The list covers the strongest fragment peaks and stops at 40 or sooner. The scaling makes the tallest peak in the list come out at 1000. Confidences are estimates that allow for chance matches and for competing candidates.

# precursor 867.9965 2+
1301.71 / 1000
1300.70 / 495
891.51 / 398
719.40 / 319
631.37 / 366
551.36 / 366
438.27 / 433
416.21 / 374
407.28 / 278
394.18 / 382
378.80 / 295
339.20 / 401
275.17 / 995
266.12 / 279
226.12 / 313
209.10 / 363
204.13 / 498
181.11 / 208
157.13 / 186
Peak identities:
204.13: y2
275.17: y3
631.37: y7
1300.70: y15
719.40: y16^2
891.51: b10
266.12: int AHG
Sequence: LIAHGAGASIVNLGSVAGK
Confidence in the match: fairly high
PTMs: none; Calculated monoisotopic mass: 1733.9788 Da; Mass error: -0.2 ppm; Source protein: Probable short-chain dehydrogenase (PA4907, Q9HUQ6); Residues: 125-143; Order not fixed by the main ion series: L1-A3, G5-I10, V11-N12, L13-V16, G18-K19

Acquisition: Material from Pseudomonas aeruginosa PAO1 was analysed. Cleavage enzyme: trypsin. The experiment used Q Exactive as its mass spectrometer.